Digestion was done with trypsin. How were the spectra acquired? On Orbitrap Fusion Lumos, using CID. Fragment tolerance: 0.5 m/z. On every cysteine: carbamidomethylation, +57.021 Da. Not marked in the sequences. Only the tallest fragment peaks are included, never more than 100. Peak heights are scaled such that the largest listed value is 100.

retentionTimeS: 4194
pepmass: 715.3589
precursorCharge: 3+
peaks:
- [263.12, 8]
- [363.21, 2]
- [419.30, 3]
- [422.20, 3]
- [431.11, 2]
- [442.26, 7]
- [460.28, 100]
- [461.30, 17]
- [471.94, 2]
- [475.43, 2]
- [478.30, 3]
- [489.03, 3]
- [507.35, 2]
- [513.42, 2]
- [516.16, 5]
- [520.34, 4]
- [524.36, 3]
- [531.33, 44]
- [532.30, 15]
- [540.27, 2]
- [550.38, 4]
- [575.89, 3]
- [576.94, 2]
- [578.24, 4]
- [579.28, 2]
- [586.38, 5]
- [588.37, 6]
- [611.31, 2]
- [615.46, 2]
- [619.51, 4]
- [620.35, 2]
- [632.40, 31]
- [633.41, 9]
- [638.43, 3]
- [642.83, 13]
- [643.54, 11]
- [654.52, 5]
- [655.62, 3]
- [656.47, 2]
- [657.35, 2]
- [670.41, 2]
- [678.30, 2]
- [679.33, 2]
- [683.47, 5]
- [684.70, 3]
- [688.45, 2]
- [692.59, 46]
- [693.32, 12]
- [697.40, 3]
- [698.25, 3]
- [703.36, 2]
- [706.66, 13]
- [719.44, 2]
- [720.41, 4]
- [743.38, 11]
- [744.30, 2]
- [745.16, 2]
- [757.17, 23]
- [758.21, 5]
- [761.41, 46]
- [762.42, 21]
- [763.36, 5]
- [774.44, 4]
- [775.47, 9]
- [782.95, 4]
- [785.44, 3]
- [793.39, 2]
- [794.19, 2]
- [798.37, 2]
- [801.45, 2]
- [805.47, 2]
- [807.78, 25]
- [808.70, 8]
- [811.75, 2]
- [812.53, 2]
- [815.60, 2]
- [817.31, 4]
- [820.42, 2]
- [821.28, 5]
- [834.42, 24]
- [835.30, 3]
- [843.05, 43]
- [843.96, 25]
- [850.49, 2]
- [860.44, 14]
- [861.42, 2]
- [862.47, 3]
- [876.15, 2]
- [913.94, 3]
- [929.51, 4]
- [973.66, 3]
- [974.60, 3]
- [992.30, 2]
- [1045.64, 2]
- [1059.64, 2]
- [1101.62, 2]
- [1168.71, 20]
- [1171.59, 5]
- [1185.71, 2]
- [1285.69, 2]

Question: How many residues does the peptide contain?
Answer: 18 amino acid residues.

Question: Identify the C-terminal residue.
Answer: Arginine (R)

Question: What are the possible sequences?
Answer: WRFPDDPWALVETAPSTR [high]

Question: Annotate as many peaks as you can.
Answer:
y3 363.21
y4 460.28
y5 531.33
y6 632.40
y7 761.41
y8 860.44
y9 973.66
b6 817.31
b9 1171.59
b9^2 586.38
b10^2 642.83
b11^2 692.59
b12^2 757.17
b13^2 807.78
b14^2 843.05
y4-18 442.26
y7-18 743.38
y4+i 461.30
y5+i 532.30
y6+i 633.41
y7-18+i 744.30
y7+i 762.42
y8+i 861.42

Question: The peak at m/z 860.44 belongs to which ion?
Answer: m/z 860.44 is identified as y8, representing the last 8 residues (VETAPSTR), charge 1+.

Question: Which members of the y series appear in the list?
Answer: y3, y4, y5, y6, y7, y8 and y9.

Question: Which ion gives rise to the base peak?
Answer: The m/z 460.28 peak is y4, meaning the last 4 residues (PSTR), charge 1+.

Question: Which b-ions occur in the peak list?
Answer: b6, b9, b10, b11, b12, b13 and b14.